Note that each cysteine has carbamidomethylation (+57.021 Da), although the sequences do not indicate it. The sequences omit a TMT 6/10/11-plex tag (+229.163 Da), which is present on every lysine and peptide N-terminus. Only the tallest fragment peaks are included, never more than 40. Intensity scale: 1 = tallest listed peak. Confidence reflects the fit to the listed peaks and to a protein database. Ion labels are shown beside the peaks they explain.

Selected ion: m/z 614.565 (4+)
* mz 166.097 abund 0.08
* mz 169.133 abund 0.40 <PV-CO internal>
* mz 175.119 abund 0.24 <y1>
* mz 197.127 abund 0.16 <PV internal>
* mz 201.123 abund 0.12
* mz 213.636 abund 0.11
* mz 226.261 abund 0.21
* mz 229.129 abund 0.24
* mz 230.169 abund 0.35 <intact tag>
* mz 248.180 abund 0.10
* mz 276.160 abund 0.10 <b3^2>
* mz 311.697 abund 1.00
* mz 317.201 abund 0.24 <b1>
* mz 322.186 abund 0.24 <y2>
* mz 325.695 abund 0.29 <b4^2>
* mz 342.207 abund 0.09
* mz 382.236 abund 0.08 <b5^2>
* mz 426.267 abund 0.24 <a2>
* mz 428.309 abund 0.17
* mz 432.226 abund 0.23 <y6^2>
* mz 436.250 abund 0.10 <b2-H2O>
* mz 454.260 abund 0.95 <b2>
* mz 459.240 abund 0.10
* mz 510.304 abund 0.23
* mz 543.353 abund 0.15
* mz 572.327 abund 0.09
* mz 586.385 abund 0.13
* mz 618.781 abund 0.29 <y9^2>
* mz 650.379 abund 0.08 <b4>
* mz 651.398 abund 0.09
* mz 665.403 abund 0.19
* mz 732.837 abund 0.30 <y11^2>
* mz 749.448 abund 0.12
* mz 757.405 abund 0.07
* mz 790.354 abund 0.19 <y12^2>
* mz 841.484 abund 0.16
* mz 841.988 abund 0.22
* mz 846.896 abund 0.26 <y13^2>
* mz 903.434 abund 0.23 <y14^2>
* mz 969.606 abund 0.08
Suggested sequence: SHPVIIDLDEEDRQQEFR (prob. 99%)
Modifications: only the fixed ones | Formula: C103[13C]4H168N29[15N]O36 | Monoisotopic mass: 2454.2342 Da | Explained intensity: 57% | Cleavages seen: 11 of 17 | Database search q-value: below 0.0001 | From protein: Helicase ARIP4 (RAD54L2, Q9Y4B4) | Residues: 428-445 | Order not shown by the fragments: L8-D9, E10-D12, R13-E16

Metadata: The sample under study is from Homo sapiens. Recorded for this sample: strain: SaOS-2; material: osteosarcoma cells; tmt mix: MST4 overexpression and empty vector control, three replicates each. The peptides result from digestion with trypsin. MS/MS on Orbitrap Fusion, fragmentation by HCD.